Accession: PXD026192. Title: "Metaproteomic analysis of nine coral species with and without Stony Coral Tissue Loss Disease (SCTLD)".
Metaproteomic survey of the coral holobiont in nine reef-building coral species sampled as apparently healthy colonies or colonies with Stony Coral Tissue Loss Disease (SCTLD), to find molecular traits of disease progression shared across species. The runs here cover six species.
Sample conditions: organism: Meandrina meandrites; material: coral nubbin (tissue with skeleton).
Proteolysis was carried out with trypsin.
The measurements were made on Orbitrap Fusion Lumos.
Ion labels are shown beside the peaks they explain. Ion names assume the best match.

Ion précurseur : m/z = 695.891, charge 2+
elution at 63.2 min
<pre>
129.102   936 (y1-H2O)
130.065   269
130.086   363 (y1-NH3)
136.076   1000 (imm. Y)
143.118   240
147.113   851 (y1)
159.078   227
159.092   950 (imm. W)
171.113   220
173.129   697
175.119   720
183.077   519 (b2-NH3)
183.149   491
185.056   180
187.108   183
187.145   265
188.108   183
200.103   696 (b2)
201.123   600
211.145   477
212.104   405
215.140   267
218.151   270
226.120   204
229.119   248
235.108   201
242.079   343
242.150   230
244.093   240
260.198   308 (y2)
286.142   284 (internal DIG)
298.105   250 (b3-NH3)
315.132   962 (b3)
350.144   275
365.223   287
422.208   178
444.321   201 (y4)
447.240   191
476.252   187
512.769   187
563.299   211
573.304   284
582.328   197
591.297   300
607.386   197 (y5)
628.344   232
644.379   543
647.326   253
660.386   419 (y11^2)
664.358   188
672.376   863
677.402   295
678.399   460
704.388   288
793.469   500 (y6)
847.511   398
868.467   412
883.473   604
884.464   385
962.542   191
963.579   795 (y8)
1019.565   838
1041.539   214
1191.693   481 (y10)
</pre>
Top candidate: AQDIGIWYAILK
Certainty: 0.99
Modified residues: none
Molecular formula: C67H103N15O17
Theoretical neutral mass: 1389.7656 Da
Bonds covered: 9 of 11
Measured neutral mass: 1389.767 Da
Stretches of unproven order: G5-I6, A9-I10